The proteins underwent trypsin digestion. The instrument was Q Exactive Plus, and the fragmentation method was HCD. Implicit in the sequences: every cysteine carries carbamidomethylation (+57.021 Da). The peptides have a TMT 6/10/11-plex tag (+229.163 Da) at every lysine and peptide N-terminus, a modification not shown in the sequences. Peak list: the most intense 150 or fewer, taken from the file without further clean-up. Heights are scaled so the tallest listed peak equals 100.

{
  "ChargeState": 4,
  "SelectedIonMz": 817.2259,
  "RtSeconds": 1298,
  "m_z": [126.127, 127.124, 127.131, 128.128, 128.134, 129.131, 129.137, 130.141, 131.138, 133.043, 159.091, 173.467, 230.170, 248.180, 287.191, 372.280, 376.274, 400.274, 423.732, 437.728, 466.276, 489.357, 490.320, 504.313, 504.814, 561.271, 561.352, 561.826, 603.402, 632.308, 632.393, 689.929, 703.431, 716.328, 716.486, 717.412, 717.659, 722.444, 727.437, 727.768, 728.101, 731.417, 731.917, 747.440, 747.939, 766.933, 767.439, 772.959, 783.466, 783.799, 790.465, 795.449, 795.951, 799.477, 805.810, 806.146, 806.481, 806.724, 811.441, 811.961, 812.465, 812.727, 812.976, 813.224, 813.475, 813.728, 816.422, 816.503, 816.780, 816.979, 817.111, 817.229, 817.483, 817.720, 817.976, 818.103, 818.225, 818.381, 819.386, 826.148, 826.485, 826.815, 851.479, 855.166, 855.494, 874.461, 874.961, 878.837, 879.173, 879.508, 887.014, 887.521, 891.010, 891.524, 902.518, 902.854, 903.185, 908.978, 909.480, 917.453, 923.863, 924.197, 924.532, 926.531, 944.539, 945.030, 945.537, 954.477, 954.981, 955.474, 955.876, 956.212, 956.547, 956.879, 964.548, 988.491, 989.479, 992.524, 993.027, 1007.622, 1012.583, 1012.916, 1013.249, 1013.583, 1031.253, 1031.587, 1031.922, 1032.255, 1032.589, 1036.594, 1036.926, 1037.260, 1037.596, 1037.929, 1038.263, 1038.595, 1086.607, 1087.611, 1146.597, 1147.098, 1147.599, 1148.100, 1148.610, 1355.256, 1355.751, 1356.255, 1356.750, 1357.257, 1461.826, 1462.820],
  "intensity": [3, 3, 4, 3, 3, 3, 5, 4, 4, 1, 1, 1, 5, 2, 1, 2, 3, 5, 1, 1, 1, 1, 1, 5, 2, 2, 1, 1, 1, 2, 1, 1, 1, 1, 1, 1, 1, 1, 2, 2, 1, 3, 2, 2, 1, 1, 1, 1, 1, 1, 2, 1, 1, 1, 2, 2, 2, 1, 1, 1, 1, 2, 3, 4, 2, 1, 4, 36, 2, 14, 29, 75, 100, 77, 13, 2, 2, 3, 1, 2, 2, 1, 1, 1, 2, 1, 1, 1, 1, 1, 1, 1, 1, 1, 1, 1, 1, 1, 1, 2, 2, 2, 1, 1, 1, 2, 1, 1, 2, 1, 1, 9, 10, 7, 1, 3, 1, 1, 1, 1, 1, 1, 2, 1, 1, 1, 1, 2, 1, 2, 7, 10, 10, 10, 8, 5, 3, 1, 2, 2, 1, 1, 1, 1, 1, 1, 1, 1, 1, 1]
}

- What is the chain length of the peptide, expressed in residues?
  Residue count: 24.

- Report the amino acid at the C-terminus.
  Lysine [K].

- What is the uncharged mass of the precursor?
  Subtract 1.00728 from the m/z and multiply the result by 4: 3264.874 Da.

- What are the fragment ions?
  817.483 is p++++ iso1; 817.229 is p++++; 956.547 is y22+++ iso1; 956.212 is y22+++; 956.879 is y22+++ iso2; 230.170 is whole tag; 400.274 is b2+; 129.137 is reporter; 130.141 is reporter; 813.224 is p-NH3++++ iso1; 131.138 is reporter; 127.131 is reporter; 126.127 is reporter; 127.124 is reporter; 812.976 is p-NH3++++; 128.134 is reporter; 376.274 is y1+; 128.128 is reporter; 129.131 is reporter; 1086.607 is y9+; 727.437 is b15+++; 805.810 is y17+++; 813.475 is p-NH3++++ iso2; 727.768 is b15+++ iso1; 812.727 is p-H2O++++; 923.863 is y21+++; 826.485 is b18+++ iso1; 826.148 is b18+++; 747.440 is b11++; 372.280 is a2+; 806.481 is y17+++ iso2; 855.494 is b19+++ iso1; 924.197 is y21+++ iso1; 806.146 is y17+++ iso1; 790.465 is y6+; 887.014 is y13++; 717.659 is y22++++ iso1; 879.173 is b20+++ iso1; 728.101 is b15+++ iso2; 1087.611 is y9+ iso1; 632.393 is y4+; 783.799 is b17+++ iso1; 887.521 is y13++ iso1; 902.518 is b21+++; 747.939 is b11++ iso1; 944.539 is y14++; 811.961 is b12++; 287.191 is b1+; 902.854 is b21+++ iso1; 826.815 is b18+++ iso2; 717.412 is y22++++; 561.352 is y3+; 851.479 is b7+; 903.185 is b21+++ iso2; 924.532 is y21+++ iso2; 878.837 is b20+++; 783.466 is b17+++; 703.431 is y5+; 689.929 is b10++; 812.465 is b12++ iso1; 490.320 is y2+; 772.959 is y11++; 855.166 is b19+++; 879.508 is b20+++ iso2; 722.444 is b6+; 891.524 is y20+++; 813.728 is p-NH3++++ iso3

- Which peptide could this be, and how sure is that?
  1) GLPPGAEGLKDEVTKPAQSAAANK, probability 0.99
Likely also present: ESDAWVAPIEDSPKPPPR/3 at m/z 817.11, with 466.276 is y4+; 561.271 is b3+; 632.308 is b4+; 917.453 is b6+; 988.491 is b7+; 1007.622 is y7+; 1461.826 is y11+